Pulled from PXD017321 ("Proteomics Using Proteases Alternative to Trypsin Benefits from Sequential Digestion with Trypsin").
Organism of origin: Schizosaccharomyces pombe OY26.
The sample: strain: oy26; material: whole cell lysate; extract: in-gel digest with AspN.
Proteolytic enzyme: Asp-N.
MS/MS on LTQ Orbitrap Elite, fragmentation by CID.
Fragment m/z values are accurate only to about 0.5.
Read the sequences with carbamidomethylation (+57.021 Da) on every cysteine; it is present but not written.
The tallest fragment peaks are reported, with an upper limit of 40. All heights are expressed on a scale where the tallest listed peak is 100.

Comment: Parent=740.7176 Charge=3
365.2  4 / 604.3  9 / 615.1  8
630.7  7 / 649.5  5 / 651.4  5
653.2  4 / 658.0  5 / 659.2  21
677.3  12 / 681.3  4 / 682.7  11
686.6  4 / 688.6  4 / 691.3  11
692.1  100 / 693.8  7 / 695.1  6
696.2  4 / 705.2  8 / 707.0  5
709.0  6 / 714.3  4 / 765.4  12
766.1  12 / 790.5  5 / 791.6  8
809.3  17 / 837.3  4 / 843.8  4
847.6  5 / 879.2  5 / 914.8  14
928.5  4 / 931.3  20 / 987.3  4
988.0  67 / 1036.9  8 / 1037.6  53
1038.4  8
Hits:
1. DVCEKAISIIMGLVSSRNVE (fairly high)
Elemental formula: C93H162N26O32S2
Monoisotopic mass: 2219.1290 Da
Error: +0.9 ppm
Backbone bonds with an ion: 4 of 19
Protein: Coatomer subunit beta (sec26, Q9UUF7)
Residues: 329-348
Protein's organism: Schizosaccharomyces pombe
Neutral mass: 2219.131 Da
Residues the ladder does not order: D1-L13, S16-V19
Peaks accounted for:
365.2  4 ? / 604.3  9 y(5)+ / 615.1  8 ?
630.7  7 ? / 649.5  5 ? / 651.4  5 ?
653.2  4 ? / 658.0  5 ? / 659.2  21 ?
677.3  12 ? / 681.3  4 ? / 682.7  11 ?
686.6  4 ? / 688.6  4 ? / 691.3  11 y(6)+
692.1  100 b(19)+++ / 693.8  7 ? / 695.1  6 ?
696.2  4 ? / 705.2  8 ? / 707.0  5 ?
709.0  6 ? / 714.3  4 ? / 765.4  12 b(14)++
766.1  12 ? / 790.5  5 y(7)+ / 791.6  8 ?
809.3  17 b(15)++ / 837.3  4 ? / 843.8  4 ?
847.6  5 ? / 879.2  5 ? / 914.8  14 y(17)-H2O++
928.5  4 ? / 931.3  20 ? / 987.3  4 ?
988.0  67 ? / 1036.9  8 ? / 1037.6  53 ?
1038.4  8 ?